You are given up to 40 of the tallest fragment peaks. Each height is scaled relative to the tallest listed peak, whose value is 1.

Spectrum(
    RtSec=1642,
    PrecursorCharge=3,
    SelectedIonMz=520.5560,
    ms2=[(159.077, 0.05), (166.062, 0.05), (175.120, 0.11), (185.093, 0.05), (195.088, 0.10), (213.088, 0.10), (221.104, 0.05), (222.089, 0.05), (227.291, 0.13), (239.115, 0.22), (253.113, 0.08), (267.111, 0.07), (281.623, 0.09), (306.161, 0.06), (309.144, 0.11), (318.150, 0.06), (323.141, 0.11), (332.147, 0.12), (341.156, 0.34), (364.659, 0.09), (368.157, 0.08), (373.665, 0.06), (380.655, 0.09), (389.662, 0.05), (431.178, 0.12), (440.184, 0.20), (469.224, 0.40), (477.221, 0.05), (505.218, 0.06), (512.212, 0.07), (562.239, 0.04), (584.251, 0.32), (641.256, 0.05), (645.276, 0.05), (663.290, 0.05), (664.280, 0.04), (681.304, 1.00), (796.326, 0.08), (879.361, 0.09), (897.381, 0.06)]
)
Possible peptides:
1. THEHGTTDPDYMR [0.99]
Mods: none; Chemical formula: C64H94N20O24S; Backbone bonds with an ion: 11 of 12; Residues the ladder does not order: T1-H2
Assigned peaks: y1 175.120 | y2 306.161 | y3 469.224 | y4 584.251 | y5 681.304 | y5²⁺ 341.156 | y6 796.326 | y7 897.381 | b2 239.115 | b3 368.157 | b4 505.218 | b4²⁺ 253.113 | b5 562.239 | b5²⁺ 281.623 | b6 663.290 | b6²⁺ 332.147 | b8 879.361 | b8²⁺ 440.184 | y5-NH3 664.280 | y6-H2O²⁺ 389.662 | b2-H2O 221.104 | b6-H2O 645.276 | b6-H2O²⁺ 323.141 | b7-H2O²⁺ 373.665 | b8-H2O²⁺ 431.178 | a4 477.221 | int GT 159.077 | int DP-CO 185.093 | int HG 195.088 | int DP 213.088 | int HE 267.111

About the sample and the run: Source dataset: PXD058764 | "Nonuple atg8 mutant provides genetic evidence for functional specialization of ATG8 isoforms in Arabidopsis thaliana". The specimen is from Arabidopsis thaliana. Recorded for this sample: strain: Col-0; material: seedlings, 7-day-old; extract: streptavidin pull-down of biotinylated proteins, on-bead trypsin digest. Digested with trypsin. Instrument: Orbitrap Exploris 480, HCD.